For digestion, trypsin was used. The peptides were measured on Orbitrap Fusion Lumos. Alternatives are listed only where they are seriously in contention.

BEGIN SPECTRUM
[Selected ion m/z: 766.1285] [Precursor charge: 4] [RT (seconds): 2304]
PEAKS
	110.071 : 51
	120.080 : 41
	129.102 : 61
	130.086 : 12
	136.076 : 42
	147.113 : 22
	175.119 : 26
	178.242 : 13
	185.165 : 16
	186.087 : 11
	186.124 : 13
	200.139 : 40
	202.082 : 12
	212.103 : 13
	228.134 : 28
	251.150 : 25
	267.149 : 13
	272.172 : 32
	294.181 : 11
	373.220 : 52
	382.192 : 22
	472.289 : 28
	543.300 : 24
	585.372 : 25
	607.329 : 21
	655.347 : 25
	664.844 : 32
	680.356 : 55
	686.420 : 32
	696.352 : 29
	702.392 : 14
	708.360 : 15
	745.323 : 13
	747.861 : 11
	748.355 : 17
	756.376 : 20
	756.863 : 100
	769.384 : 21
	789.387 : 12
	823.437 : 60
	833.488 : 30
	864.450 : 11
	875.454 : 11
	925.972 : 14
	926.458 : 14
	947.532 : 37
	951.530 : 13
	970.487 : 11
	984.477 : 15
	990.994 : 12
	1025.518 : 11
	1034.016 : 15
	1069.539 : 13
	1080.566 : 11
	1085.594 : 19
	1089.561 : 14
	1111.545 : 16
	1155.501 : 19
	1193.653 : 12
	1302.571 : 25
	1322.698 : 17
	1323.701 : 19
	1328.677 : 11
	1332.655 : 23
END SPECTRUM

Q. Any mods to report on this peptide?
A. The answer is yes: oxidation on M8.

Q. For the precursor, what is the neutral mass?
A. The value is 3060.485 Da, the product of (m/z − 1.00728) and 4.

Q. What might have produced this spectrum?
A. IHMLGQPM(ox)ASETQEAVELEKPAPYTFK - high

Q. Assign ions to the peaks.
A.
- y1, 147.113
- y2, 294.181
- y5, 655.347
- y7, 823.437
- y8, 951.530
- y9, 1080.566
- y10, 1193.653
- y11, 1322.698
- y15²⁺, 875.454
- y16²⁺, 925.972
- y18²⁺, 1034.016
- y19²⁺, 1069.539
- b2, 251.150
- b3, 382.192
- b6, 680.356
- y1-H2O, 129.102
- y1-NH3, 130.086
- y12-H2O²⁺, 702.392
- y18-NH3²⁺, 1025.518
- imm H, 110.071
- imm F, 120.080
- imm Y, 136.076
- y11 iso1, 1323.701

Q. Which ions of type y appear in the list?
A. y1, y2, y5, y7, y8, y9, y10, y11, y15, y16, y18 and y19.

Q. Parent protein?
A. Trigger factor (tig, A0A2D3NDJ2), residues 84 to 110 (other genes whose proteins hold it: 1).